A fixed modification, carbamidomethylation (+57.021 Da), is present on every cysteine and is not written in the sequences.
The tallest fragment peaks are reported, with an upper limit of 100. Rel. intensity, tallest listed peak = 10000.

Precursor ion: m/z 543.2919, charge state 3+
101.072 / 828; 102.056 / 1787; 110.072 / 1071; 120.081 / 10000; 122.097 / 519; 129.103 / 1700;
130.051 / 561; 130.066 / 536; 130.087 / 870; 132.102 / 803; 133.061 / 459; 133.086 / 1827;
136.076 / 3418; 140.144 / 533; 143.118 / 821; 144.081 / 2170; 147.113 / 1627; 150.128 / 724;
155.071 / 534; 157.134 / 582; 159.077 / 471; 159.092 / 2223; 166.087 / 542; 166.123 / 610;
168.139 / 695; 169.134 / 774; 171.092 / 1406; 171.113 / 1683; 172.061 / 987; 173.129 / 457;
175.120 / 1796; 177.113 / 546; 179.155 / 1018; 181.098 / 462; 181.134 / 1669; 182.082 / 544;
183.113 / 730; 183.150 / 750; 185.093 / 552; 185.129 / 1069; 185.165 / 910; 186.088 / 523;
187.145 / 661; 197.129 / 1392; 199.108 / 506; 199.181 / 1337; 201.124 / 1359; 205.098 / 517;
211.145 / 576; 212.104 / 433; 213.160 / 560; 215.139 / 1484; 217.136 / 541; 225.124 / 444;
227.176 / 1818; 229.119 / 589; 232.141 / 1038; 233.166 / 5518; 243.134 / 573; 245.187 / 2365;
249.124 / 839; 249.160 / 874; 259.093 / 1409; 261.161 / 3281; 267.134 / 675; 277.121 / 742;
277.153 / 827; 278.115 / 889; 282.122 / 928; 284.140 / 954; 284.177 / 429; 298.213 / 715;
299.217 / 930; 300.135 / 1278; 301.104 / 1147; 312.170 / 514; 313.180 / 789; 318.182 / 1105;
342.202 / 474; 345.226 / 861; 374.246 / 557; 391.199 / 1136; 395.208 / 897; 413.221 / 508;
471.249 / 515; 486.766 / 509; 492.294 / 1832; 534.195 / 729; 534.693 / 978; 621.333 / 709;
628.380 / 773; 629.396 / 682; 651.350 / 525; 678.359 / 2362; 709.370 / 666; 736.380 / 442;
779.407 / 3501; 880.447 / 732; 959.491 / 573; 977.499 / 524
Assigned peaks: 102.056: Imm-E; 120.081: Imm-F; 136.076: Imm-Y; 175.120: y1; 232.141: y2; 233.166: a2; 261.161: b2; 318.182: int(FLG); 345.226: y3; 374.246: b3; 391.199: int(IYN); 492.294: y4; 621.333: y5; 651.350: b5; 678.359: y6; 779.407: y7; 880.447: y8; 959.491: y9-18; 977.499: y9
Putative IDs:
* LFIYNPTTGEFLGR - very high, 99%
PTMs: none
Elemental formula: C77H114N18O21
Precursor mass error: +8.1 ppm
Cleavages seen: 11 of 13
Protein: Sodium/potassium-transporting ATPase subunit beta-3 (ATP1B3, P54709)
Measured neutral mass: 1626.854 Da

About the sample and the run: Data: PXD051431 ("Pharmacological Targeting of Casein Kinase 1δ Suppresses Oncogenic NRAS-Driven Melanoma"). The sample comes from Homo sapiens. Sample details: strain: SK-MEL-103; material: cells; treatment: bait: FLAG-S-NRAS Q61R; extract: tandem affinity purification (anti-FLAG then S-protein). Protease: trypsin. Fragmentation: HCD; instrument: Q Exactive.